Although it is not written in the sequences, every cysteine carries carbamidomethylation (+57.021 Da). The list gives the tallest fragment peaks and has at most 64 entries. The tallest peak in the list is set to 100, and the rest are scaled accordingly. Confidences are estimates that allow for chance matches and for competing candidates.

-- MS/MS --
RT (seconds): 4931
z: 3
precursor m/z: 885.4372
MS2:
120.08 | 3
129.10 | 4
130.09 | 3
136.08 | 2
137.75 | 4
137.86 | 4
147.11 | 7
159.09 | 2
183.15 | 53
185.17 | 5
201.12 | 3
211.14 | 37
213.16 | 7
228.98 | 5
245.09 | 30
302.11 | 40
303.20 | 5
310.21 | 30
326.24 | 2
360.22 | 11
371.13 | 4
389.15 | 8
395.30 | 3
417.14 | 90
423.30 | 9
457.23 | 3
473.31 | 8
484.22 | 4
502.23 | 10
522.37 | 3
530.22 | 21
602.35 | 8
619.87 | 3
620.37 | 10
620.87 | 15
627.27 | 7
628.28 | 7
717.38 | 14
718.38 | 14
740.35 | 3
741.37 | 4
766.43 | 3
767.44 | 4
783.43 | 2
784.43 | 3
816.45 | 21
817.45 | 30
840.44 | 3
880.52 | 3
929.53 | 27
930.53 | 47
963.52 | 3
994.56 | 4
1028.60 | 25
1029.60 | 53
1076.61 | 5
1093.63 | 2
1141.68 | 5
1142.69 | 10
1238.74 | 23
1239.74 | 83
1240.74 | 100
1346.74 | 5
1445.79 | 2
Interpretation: DSGWIMAFASSPQEALDLTLQAFR
Confidence: 55%
Not ruled out: DSWGIMAFASSPQEALDLTLQAFR (prob. 5%); none of these (prob. 40%)
These differ by one swap of neighbours.
Measured neutral mass: 2653.290 Da
Fragment annotation (top candidate): immonium F 120.08; immonium W 159.09; y6-NH3 718.38; y8 963.52; y9 1076.61

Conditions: Experimental condition: organism: Metallosphaera javensis; material: whole cells; treatment: none (host monoculture). The protease used was trypsin. MS/MS on Orbitrap Exploris 480, fragmentation by HCD.